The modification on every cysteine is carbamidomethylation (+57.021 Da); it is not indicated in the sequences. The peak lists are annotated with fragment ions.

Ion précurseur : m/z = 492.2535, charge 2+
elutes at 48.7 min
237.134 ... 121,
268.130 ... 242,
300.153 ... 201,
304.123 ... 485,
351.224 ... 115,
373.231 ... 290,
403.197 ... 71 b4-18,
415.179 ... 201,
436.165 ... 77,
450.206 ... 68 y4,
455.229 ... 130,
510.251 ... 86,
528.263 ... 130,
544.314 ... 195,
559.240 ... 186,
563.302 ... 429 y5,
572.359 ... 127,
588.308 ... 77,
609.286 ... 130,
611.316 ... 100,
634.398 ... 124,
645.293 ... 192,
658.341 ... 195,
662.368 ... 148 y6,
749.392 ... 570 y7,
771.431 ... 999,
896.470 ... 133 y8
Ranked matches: {"SFSVIMSGR": 0.99}
Elemental formula: C42H70N12O13S
Monoisotopic mass: 982.4906 Da
Precursor error: +1.9 ppm
Intensity explained: 24%
Bond coverage: 5 of 8
Precursor neutral mass: 982.492 Da

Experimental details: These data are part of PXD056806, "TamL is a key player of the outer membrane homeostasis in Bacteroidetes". The sample under study is from Flavobacterium johnsoniae. Conditions of this sample: medium: CYE medium. Digest: trypsin. Source instrument: timsTOF Pro.